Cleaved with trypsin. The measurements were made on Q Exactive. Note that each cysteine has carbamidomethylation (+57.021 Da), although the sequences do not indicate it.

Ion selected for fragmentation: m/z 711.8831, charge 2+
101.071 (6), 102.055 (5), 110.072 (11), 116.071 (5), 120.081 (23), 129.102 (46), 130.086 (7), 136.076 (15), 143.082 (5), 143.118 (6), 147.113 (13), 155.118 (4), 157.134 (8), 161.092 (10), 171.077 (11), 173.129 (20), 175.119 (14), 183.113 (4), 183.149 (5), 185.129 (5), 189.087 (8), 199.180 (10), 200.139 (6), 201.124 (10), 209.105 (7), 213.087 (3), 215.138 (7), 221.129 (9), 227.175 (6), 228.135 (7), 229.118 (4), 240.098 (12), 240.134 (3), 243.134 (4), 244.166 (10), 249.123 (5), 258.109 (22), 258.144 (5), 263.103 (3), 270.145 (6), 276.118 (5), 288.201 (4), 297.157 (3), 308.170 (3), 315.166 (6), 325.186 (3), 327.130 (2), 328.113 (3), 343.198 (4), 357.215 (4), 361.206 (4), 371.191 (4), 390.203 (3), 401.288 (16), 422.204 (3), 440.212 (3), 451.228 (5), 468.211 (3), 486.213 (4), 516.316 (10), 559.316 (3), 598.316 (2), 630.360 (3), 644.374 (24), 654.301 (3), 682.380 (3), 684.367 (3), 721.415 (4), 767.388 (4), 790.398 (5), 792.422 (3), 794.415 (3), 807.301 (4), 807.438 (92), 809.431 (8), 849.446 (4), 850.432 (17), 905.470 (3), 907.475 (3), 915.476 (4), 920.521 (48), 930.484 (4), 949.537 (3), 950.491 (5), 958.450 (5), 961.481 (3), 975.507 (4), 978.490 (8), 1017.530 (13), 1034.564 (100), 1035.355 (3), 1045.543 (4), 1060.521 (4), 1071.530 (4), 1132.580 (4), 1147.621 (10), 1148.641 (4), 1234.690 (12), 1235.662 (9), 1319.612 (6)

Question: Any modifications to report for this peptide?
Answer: No modifications to list.

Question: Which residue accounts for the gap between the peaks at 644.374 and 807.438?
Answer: The gap is 163.064, which matches tyrosine (Y), residue mass 163.063.

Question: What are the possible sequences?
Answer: TSSINLYQDLLR
Conf.: 99%
Alternatives: none close

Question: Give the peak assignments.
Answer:
imm Q: 101.071
imm Y: 136.076
a(2)+: 161.092
b(2)-H2O+: 171.077
internal-SI-CO: 173.129
y(1)+: 175.119
internal-SI-H2O: 183.113
b(2)+: 189.087
internal-LL-CO: 199.180
internal-IN-CO: 200.139
internal-SI: 201.124
internal-LL: 227.175
internal-IN: 228.135
internal-DL: 229.118
b(3)-H2O+: 258.109
b(3)+: 276.118
y(2)+: 288.201
internal-SIN-H2O: 297.157
internal-SIN: 315.166
b(4)-H2O+: 371.191
y(3)+: 401.288
y(4)+: 516.316
b(6)-H2O+: 598.316
y(5)+: 644.374
y(6)+: 807.438
y(7)+: 920.521
y(8)-NH3+: 1017.530
y(8)+: 1034.564
y(10)+: 1234.690

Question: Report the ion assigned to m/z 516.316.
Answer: The identity of the m/z 516.316 peak is y(4)+: the last 4 residues (DLLR), charge 1+.

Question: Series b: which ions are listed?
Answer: b2 and b3.